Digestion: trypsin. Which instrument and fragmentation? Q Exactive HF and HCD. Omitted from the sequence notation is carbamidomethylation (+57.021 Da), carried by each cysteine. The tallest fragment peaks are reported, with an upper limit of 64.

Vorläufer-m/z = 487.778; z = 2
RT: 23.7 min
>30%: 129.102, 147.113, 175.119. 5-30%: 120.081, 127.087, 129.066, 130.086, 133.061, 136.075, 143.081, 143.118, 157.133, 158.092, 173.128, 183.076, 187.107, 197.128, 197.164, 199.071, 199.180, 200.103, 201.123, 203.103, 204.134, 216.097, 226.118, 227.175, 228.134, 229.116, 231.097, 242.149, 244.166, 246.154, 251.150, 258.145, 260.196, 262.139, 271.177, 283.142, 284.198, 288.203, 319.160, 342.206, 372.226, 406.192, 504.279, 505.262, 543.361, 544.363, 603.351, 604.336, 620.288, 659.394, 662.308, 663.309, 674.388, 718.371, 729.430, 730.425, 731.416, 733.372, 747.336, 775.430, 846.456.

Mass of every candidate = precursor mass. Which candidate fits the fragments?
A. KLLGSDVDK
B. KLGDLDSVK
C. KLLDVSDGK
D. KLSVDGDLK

C
b and y ions matched to peaks: 5 for A, 3 for B, 8 for C and 4 for D.

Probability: 99%
Identified fragments: 129.102 is y1-H2O, 147.113 is y1, 204.134 is y2, 130.086 is y1-NH3, 733.372 is y7, 406.192 is y4, 846.456 is y8, 505.262 is y5, 620.288 is y6, 319.160 is y3, 187.107 is y2-NH3